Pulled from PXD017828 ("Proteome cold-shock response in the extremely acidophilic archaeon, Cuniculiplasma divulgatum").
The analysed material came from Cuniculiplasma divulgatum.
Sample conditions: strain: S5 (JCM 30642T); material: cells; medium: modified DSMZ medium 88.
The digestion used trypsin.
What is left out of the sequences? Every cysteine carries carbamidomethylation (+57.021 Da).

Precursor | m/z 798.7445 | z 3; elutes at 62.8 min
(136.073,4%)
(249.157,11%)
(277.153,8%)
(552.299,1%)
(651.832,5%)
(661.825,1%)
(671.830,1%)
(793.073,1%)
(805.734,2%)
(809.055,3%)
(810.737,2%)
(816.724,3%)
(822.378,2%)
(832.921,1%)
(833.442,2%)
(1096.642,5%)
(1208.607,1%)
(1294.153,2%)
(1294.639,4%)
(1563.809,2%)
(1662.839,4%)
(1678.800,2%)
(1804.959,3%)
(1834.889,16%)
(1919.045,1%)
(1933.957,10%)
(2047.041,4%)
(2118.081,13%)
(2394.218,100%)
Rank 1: YLALVGDPVTNEPIGTTEQNLK + a sodium ion in place of a proton (+21.982 Da) (site open) (40%) or none of these (60%)
Peak annotations: 2394.218 = p+ | 1834.889 = y17+ | 2118.081 = y20+ | 249.157 = a2+ | 1933.957 = y18+ | 277.153 = b2+ | 1662.839 = b16+ | 1294.639 = b12+ | 2047.041 = y19+ | 833.442 = y7+ | 793.073 = p-NH3+++